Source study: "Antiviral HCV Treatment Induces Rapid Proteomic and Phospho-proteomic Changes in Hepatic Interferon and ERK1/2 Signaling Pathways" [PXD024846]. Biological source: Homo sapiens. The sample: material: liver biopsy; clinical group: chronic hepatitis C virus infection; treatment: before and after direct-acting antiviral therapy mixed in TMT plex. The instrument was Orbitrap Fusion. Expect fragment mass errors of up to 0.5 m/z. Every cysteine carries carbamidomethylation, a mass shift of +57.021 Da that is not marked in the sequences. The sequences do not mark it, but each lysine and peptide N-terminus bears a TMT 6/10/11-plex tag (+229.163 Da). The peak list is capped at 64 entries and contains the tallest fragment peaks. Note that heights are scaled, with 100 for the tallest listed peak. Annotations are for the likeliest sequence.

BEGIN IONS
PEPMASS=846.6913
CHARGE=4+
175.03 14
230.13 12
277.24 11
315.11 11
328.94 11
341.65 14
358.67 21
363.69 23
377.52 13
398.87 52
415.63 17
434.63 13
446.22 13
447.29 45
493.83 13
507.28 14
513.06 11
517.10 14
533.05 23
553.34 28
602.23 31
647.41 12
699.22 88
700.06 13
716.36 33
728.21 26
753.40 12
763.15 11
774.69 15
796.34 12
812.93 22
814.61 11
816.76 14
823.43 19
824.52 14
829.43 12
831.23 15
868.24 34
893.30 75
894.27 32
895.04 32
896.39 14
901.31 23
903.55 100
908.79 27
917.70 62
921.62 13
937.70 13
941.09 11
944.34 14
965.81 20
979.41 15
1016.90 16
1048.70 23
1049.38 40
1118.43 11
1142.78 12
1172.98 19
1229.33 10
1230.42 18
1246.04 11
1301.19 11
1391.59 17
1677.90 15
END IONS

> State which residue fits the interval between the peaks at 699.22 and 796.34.
Spacing 97.12 -> proline (P), residue mass 97.05.

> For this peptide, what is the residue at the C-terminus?
It is arginine (R).

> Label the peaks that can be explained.
mz,ion
175.03,y1 +R
446.22,y4 +SPS
602.23,y6 +GV
699.22,y7 +P
796.34,y8 +P
398.87,y8^2
893.30,y9 +P
447.29,y9^2
328.94,b1 +V
553.34,b3 +SH
277.24,b3^2
716.36,b4 +Y
358.67,b4^2
829.43,b5 +I
1230.42,b9
868.24,b14^2
917.70,b15^2 +V
965.81,b16^2 +P
831.23,b21^3
1391.59,b24^2 +PPP
1229.33,y25-98^2
1049.38,y20^2 or b18-98^2
1172.98,b20-18^2 or y24-98^2
1246.04,b21^2 or b22-98^2
700.06,y7 M+1
894.27,y9 M+1

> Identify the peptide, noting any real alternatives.
VSHYIINSSGPRPPVPPS(+79.97)PAQPPPGVSPSR
Confidence: 0.98

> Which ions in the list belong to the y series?
y1, y4, y6, y7, y8 and y9.

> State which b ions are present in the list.
b1, b3, b4, b5, b9, b14, b15, b16, b21 and b24.